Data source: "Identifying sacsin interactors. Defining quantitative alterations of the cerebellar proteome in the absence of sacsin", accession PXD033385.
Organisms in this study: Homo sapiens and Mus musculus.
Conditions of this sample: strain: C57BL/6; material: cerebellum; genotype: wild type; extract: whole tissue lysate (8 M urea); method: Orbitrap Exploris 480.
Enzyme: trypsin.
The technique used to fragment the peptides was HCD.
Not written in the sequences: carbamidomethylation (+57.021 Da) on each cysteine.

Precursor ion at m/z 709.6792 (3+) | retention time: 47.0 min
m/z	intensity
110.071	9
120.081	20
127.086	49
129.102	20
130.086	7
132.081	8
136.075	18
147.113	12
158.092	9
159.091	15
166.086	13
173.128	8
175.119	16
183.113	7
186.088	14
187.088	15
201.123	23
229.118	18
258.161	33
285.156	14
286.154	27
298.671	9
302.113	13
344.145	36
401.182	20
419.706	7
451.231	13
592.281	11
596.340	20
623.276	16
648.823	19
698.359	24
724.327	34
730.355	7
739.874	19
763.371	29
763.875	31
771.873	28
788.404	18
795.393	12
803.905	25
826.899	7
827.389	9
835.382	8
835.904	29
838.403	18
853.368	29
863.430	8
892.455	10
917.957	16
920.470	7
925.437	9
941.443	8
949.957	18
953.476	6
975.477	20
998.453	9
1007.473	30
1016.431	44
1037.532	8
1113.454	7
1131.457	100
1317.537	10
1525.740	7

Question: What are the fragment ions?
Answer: 175.119 = y1 +R | 596.340 = y4 +HRQ | 298.671 = y4(2+) | 941.443 = y7 +TED | 592.281 = y9(2+) +NQ | 648.823 = y10(2+) +L | 698.359 = y11(2+) +V | 771.873 = y12(2+) +M[Oxidation] | 835.904 = y13(2+) +Q | 892.455 = y14(2+) +L | 949.957 = y15(2+) +D | 1007.473 = y16(2+) +D | 229.118 = b2 +ID | 344.145 = b3 +D | 158.092 = y1-17 | 286.154 = y2-17 | 739.874 = y12-64(2+) | 803.905 = y13-64(2+) | 826.899 = y13-18(2+) | 827.389 = y13-17(2+) | 917.957 = y15-64(2+) | 975.477 = y16-64(2+) | 201.123 = a2 | 110.071 = imm. H

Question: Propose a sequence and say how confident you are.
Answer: IDDLQM[Oxidation]VLNQTEDHRQR
Confidence in the match: secure
Likely also present: VWDYETGDFER, charge 2, m/z 708.81; its peaks: 401.182 = b3 | 451.231 = y3 | 623.276 = y5 | 724.327 = y6 | 853.368 = y7 | 1016.431 = y8 | 1113.454 = b9 | 1131.457 = y9 | 1317.537 = y10